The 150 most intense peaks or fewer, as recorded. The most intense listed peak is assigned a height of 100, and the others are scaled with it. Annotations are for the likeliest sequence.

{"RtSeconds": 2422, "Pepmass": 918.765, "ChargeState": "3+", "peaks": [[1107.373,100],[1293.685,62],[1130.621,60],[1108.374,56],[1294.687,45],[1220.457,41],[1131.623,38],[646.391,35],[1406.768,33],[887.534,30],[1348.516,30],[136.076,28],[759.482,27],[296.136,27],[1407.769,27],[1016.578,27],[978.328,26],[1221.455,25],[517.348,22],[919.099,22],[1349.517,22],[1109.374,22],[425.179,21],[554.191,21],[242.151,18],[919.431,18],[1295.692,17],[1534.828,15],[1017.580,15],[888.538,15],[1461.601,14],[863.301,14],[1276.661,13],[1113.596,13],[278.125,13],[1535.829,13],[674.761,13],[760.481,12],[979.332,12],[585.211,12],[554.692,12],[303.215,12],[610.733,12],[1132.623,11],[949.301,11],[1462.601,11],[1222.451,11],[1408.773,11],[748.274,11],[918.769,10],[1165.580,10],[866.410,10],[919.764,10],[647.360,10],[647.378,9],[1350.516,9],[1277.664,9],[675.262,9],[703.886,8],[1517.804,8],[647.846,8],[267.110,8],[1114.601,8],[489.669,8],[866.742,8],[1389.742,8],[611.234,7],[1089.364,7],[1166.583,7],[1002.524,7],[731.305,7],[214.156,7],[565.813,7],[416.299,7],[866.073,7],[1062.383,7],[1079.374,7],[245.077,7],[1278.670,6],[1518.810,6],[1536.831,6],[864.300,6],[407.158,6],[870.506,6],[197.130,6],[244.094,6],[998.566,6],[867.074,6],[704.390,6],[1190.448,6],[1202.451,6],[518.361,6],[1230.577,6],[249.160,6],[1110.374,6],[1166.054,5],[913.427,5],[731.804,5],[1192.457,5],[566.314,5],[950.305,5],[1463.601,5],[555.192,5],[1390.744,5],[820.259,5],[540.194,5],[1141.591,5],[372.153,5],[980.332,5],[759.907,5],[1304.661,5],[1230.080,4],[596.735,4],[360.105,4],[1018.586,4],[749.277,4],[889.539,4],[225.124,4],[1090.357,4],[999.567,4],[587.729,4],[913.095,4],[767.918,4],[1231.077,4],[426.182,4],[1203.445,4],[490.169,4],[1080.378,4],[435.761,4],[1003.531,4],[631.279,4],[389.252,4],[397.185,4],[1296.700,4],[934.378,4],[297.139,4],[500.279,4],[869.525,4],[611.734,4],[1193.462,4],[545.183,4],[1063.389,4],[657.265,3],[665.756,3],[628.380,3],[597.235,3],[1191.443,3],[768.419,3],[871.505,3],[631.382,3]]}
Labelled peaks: 136.076 [immonium Y], 214.156 [int(IQ-CO)], 242.151 [int(IQ)], 244.094 [int(NE)], 245.077 [int(DE)], 267.110 [int(HE)], 278.125 [b3-H2O], 296.136 [b3], 297.139 [b3 iso1], 303.215 [y2], 360.105 [int(DDE)], 372.153 [int(NEQ)], 397.185 [a4], 407.158 [int(YNE)], 416.299 [y3], 425.179 [b4], 426.182 [b4 iso1], 435.761 [y7-NH3^2], 489.669 [b8^2], 490.169 [b8^2 iso1], 500.279 [y8-NH3^2], 517.348 [y4], 545.183 [b9-H2O^2], 554.191 [b9^2], 554.692 [b9^2 iso1], 555.192 [b9^2 iso2], 565.813 [y9^2], 566.314 [y9^2 iso1], 585.211 [b5], 610.733 [b10^2], 611.234 [b10^2 iso1], 611.734 [b10^2 iso2], 628.380 [y5-H2O], 646.391 [y5], 665.756 [b11-H2O^2], 674.761 [b11^2], 675.262 [b11^2 iso1], 703.886 [y11^2], 704.390 [y11^2 iso1], 731.305 [b12^2], 731.804 [b12^2 iso1], 748.274 [b6], 749.277 [b6 iso1], 759.482 [y6], 760.481 [y6 iso1], 767.918 [y12^2], 768.419 [y12^2 iso1], 863.301 [b7], 864.300 [b7 iso1], 866.073 [y20^3], 866.410 [y20^3 iso1], 866.742 [y20^3 iso2], 867.074 [y20^3 iso3], 869.525 [y7-H2O], 870.506 [y7-NH3], 871.505 [y7-NH3 iso1], 887.534 [y7], 888.538 [y7 iso1], 889.539 [y7 iso2], 913.095 [precursor-NH3^3], 913.427 [precursor-NH3^3 iso1], 918.769 [precursor^3], 919.099 [precursor^3 iso1], 919.431 [precursor^3 iso2], 919.764 [precursor^3 iso3], 934.378 [b15^2], 978.328 [b8], 979.332 [b8 iso1], 980.332 [b8 iso2], 998.566 [y8-H2O], 999.567 [y8-H2O iso1], 1016.578 [y8], 1017.580 [y8 iso1], 1018.586 [y8 iso2], 1079.374 [a9], 1080.378 [a9 iso1], 1089.364 [b9-H2O], 1107.373 [b9], 1108.374 [b9 iso1], 1109.374 [b9 iso2], 1110.374 [b9 iso3], 1113.596 [y9-NH3], 1114.601 [y9-NH3 iso1], 1130.621 [y9], 1131.623 [y9 iso1], 1132.623 [y9 iso2], 1192.457 [a10], 1193.462 [a10 iso1], 1202.451 [b10-H2O], 1203.445 [b10-H2O iso1], 1220.457 [b10], 1221.455 [b10 iso1], 1222.451 [b10 iso2], 1230.080 [y19^2], 1230.577 [y19^2 iso1], 1231.077 [y19^2 iso2], 1276.661 [y10-NH3], 1277.664 [y10-NH3 iso1], 1278.670 [y10-NH3 iso2], 1293.685 [y10], 1294.687 [y10 iso1], 1295.692 [y10 iso2], 1296.700 [y10 iso3], 1348.516 [b11], 1349.517 [b11 iso1], 1350.516 [b11 iso2], 1389.742 [y11-NH3], 1390.744 [y11-NH3 iso1], 1406.768 [y11], 1407.769 [y11 iso1], 1408.773 [y11 iso2], 1461.601 [b12], 1462.601 [b12 iso1], 1463.601 [b12 iso2], 1517.804 [y12-NH3], 1518.810 [y12-NH3 iso1], 1534.828 [y12], 1535.829 [y12 iso1], 1536.831 [y12 iso2]
Proposed peptides:
1) SAHEC(cam)YDDEIQLYNEQIETLRK | 0.99
Modifications: carbamidomethylation on C5 | Explained intensity: 90% | Backbone bonds with an ion: 19 of 21 | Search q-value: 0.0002 | From protein: Filensin (BFSP1, Q12934) | Neutral mass: 2753.273 Da | Stretches of unproven order: S1-A2, R21-K22

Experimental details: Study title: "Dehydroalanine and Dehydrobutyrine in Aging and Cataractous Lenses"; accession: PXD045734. The sample was obtained from Homo sapiens. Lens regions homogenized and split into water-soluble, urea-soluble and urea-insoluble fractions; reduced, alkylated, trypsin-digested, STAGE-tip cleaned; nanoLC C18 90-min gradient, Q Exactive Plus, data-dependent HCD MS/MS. The sample: material: lens fiber cells; extract: urea-insoluble fraction; lens region: outer nucleus. Proteolysis: trypsin. Note that fragmentation was by HCD.